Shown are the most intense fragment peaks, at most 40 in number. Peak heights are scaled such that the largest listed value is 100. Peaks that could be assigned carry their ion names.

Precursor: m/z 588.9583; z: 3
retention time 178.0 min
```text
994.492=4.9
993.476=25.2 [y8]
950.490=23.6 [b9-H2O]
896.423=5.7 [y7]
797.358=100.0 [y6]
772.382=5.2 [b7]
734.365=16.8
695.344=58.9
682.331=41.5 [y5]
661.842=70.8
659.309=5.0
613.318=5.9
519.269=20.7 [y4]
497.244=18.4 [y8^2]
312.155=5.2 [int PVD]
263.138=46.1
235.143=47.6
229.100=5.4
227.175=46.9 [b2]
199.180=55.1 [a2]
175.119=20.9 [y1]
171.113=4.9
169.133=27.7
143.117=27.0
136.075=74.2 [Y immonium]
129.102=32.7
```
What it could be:
- ILMIDGEPVDYC[+57.0215]LAR (confidence 99%)
Modified residues: carbamidomethylation on C12 | Elemental formula: C77H125N19O24S2 | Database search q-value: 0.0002 | Order not fixed by the main ion series: M3-E7, C12-A14

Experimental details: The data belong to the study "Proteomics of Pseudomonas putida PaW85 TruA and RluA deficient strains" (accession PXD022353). The sample comes from Pseudomonas putida KT2440. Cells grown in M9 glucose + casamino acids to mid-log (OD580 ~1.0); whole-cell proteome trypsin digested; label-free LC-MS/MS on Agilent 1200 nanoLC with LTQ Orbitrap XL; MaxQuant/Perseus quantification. Proteolysis: trypsin. Spectrometer: LTQ Orbitrap XL.